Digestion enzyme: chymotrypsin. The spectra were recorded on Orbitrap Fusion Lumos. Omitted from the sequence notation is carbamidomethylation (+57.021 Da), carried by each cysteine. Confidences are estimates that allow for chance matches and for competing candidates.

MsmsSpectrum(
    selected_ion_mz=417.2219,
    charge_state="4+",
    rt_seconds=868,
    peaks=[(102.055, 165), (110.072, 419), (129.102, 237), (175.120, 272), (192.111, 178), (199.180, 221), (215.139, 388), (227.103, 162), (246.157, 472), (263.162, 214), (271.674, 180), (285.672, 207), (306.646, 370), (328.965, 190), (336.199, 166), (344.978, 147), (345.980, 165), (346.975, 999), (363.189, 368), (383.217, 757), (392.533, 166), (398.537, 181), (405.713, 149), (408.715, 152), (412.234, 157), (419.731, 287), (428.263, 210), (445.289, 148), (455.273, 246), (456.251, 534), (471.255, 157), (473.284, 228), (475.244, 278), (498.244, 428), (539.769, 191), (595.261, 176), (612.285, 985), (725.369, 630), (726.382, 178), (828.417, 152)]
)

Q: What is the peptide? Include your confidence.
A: KRTSPEELLNDHAR
Conf.: 0.99
Other candidates: none

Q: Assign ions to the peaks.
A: imm E 102.055 | imm H 110.072 | y1+ 175.120 | y3++ 192.111 | PE internal 227.103 | y2+ 246.157 | b5++ 285.672 | y5++ 306.646 | y6++ 363.189 | y3+ 383.217 | y10+++ 398.537 | b7-H2O++ 405.713 | y7++ 419.731 | a4+ 445.289 | b4-H2O+ 455.273 | b4-NH3+ 456.251 | b8++ 471.255 | b4+ 473.284 | y8-H2O++ 475.244 | y4+ 498.244 | y9-H2O++ 539.769 | y5-NH3+ 595.261 | y5+ 612.285 | y6+ 725.369 | b7+ 828.417

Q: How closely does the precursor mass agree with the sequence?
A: The theoretical value, m/z 417.2221, yields a relative error of -0.6 ppm.